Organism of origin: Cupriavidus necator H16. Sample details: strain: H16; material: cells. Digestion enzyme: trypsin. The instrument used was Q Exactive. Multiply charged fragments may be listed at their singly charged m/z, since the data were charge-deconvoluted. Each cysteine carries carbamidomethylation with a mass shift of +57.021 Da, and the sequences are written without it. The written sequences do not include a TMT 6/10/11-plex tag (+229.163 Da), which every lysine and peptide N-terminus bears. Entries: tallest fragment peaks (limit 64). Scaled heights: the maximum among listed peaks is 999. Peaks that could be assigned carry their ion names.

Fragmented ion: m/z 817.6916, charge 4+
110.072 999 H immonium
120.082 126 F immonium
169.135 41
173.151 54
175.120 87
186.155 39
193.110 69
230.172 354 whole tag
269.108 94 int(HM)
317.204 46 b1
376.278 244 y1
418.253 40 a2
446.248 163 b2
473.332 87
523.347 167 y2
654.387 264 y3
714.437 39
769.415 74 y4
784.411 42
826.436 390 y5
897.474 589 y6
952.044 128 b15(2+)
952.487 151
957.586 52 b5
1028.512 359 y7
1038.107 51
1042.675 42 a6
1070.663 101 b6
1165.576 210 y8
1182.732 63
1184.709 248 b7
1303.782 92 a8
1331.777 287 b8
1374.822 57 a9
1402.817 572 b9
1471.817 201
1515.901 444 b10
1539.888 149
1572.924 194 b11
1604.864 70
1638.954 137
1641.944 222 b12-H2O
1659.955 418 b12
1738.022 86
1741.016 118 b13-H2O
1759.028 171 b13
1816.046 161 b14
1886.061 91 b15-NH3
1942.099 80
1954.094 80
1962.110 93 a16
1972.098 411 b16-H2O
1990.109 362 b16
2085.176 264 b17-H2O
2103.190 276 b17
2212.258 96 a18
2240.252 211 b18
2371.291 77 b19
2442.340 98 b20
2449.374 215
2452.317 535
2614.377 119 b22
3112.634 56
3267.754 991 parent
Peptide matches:
#1 SEPGKLNFAIGSVGSSLHMAGDMFK (high)
Elemental formula: C137[13C]12H238N33[15N]3O41S2; Theoretical neutral mass: 3266.7400 Da; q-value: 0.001; Protein's organism: Cupriavidus necator; Observed mass: 3266.737 Da